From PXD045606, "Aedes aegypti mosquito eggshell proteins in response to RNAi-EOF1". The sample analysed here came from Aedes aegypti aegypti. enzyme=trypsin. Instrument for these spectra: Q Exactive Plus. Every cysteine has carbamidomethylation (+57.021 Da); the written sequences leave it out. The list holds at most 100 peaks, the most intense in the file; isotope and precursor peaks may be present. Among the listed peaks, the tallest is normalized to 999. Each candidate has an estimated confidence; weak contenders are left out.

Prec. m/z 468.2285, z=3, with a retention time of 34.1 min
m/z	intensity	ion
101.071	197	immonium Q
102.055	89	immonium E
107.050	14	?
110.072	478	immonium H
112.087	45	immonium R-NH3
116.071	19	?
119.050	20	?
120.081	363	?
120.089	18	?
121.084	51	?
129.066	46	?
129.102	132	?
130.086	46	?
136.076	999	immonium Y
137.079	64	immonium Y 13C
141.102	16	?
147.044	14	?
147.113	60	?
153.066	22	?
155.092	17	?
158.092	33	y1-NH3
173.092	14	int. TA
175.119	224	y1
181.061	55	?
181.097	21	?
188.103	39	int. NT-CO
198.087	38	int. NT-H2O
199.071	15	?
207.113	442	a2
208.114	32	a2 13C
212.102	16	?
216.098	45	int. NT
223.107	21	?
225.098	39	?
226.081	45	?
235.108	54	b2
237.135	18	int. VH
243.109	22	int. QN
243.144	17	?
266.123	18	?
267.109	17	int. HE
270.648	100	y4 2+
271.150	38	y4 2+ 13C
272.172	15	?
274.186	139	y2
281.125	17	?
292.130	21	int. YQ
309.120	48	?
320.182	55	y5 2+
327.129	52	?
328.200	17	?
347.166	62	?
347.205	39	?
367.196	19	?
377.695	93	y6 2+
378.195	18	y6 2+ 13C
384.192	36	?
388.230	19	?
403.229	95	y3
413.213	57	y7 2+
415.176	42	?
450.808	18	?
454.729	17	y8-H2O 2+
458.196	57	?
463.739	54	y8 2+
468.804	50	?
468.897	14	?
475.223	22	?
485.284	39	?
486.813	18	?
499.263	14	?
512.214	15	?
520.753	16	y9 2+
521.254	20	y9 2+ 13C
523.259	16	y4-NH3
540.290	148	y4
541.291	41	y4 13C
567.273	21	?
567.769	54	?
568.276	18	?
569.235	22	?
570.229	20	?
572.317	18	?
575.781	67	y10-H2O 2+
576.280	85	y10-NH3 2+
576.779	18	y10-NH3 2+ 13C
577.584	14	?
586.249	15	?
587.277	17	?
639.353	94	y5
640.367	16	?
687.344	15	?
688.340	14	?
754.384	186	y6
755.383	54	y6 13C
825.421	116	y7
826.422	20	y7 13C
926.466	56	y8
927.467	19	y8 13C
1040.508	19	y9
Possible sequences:
- AYQNTADVHEVR | 0.99
Formula: C59H91N19O21; Precursor error: -0.0 ppm; Share of listed intensity explained: 70%; Cleavages seen: 10 of 11; Measured neutral mass: 1401.664 Da